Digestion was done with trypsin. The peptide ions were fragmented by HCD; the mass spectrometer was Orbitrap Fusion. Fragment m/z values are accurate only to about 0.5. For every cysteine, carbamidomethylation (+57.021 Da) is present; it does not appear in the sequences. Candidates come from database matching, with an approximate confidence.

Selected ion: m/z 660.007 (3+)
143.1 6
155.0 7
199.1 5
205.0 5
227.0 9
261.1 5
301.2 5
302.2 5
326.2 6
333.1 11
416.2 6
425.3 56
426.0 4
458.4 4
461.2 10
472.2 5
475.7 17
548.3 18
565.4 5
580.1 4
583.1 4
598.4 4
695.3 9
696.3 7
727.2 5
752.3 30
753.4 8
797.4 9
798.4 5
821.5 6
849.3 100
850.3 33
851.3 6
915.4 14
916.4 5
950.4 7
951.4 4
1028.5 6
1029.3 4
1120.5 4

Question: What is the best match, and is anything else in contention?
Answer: FGQPEVSLGITPGFSGTQR
Reliability: 99%
Runners-up: none close

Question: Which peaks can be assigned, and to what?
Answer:
y8: 849.3
y8++: 425.3
y8 M+1: 850.3
y7: 752.3
y5: 548.3
y9++: 475.7
b9: 915.4
b3: 333.1
y4: 461.2
y6: 695.3
y7 M+1: 753.4
y9: 950.4
b10: 1028.5
b9 M+1: 916.4
b11++: 565.4
b2: 205.0
b7-H2O: 727.2
y11: 1120.5
b9++: 458.4
y9 M+1: 951.4
b10 M+1: 1029.3

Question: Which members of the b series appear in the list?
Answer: b2, b3, b9, b10 and b11.